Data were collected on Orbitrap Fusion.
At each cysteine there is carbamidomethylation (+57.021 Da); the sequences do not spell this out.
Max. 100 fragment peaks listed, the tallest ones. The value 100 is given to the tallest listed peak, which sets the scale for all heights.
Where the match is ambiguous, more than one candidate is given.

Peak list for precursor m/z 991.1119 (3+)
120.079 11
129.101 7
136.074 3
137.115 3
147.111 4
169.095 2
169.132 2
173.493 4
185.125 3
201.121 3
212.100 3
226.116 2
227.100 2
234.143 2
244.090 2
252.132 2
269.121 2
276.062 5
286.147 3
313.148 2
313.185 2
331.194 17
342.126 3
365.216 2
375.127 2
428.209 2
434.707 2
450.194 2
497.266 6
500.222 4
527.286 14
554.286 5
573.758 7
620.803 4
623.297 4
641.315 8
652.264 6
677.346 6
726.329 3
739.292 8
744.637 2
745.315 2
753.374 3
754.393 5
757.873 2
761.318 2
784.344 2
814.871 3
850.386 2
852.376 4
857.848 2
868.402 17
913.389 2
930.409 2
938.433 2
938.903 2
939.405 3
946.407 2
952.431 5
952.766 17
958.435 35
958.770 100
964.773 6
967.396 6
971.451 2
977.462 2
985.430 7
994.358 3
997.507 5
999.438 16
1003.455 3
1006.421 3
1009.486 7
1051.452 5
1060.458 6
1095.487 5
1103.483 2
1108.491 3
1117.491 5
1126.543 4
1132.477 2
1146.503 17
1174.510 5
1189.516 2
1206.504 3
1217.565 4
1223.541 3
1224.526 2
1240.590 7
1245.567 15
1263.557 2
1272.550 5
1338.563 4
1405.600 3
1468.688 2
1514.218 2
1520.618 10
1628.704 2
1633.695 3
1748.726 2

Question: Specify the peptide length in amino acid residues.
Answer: The peptide is 25 residues long.

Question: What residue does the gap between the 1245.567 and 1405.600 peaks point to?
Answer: The gap comes to 160.033. The residue that fits is cysteine (C) with carbamidomethylation, residue mass 160.031.

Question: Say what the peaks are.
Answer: y1 147.111; y2 234.143; y3 331.194; y6 652.264; y7 739.292; y8 852.376; y9 967.396; y10 1095.487; y11 1224.526; y12 1338.563; y13 2+ 726.329; y16 2+ 913.389; b2 286.147; b4 527.286; b6 753.374; b7 868.402; b7 2+ 434.707; b8 999.438; b8 2+ 500.222; b9 1146.503; b9 2+ 573.758; b10 1245.567; b10 2+ 623.297; b11 1405.600; b12 1520.618; b13 1633.695; b15 2+ 938.903; b17 2+ 1060.458; y1-H2O 129.101; y3-H2O 313.185; y5-H3PO4 497.266; y6-H3PO4 554.286; y7-H3PO4 641.315; y8-H3PO4 754.393; y10-H3PO4 997.507; y11-H3PO4 1126.543; y11-H2O 1206.504; y12-H3PO4 1240.590; y12-H3PO4 2+ 620.803; y13-H3PO4 2+ 677.346; y14-H3PO4 1468.688; y15-H3PO4 1628.704; y15-H3PO4 2+ 814.871; y18-H3PO4 2+ 1003.455; b2-NH3 269.121; b7-H2O 850.386; b17-H2O 2+ 1051.452; b18-NH3 2+ 1108.491; a8 971.451; a10 1217.565; precursor-H3PO4 3+ 958.435; precursor-NH3 3+ 985.430; int IS 201.121; int QP 226.116; int PE 227.100; int NE 244.090; int CD 276.062; int PED 342.126; int VCD 375.127; immonium F 120.079; b15 2+ 13C 939.405; precursor-H3PO4 3+ 13C 958.770

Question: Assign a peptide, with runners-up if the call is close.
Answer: ERIQPEDMFVCDINEKDISGPS(+79.97)PSK
How sure: 98%
Lower-ranked matches: none close

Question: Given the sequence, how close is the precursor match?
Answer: The calculated m/z comes out at 991.1120, for an error of -0.1 ppm.

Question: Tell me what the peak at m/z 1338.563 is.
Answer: It is y12 at m/z 1338.563: the last 12 residues (NEKDISGPSPSK), charge 1+.